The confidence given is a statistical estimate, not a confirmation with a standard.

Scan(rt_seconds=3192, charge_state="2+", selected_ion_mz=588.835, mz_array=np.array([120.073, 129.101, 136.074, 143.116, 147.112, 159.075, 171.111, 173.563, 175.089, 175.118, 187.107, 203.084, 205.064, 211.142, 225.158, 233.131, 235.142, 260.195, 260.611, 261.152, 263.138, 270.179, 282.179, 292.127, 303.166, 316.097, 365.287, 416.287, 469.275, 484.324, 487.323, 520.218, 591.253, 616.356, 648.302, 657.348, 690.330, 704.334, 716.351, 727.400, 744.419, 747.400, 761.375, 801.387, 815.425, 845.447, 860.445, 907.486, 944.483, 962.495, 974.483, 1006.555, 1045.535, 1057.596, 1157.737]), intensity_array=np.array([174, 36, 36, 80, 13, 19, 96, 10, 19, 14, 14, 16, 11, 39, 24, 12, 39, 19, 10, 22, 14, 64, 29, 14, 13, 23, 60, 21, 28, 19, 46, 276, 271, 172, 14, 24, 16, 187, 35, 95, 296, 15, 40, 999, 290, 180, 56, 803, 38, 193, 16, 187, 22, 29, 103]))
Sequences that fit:
#1 GLVYQEAGVLK [very high, 99%]
Modified residues: none
Molecular formula: C54H89N13O16
Theoretical neutral mass: 1175.6550 Da
Intensity explained: 39%
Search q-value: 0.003
From protein: Bactericidal permeability-increasing protein (BPI, P17213)
Position in protein: 298-308
Species: Homo sapiens
Measured neutral mass: 1175.655 Da
Residues the ladder does not order: G1-L2, G8-V9
Matched peaks:
y1-H2O 129.101
immonium Y 136.074
a2 143.116
y1 147.112
b2 171.111
int VY-CO 235.142
y2 260.195
int VY 263.138
b3 270.179
int YQ 292.127
y4 416.287
y5 487.323
y6 616.356
b6 690.330
y7-NH3 727.400
y7 744.419
b7 761.375
y8 907.486
y9 1006.555

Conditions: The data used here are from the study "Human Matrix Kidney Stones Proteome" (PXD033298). The specimen is from Homo sapiens. The sample: material: kidney matrix stone; clinical group: nephrolithiasis; extract: guanidine HCl/EDTA protein extract, tryptic digest. The protease here was trypsin. The instrument in this experiment was Orbitrap Fusion.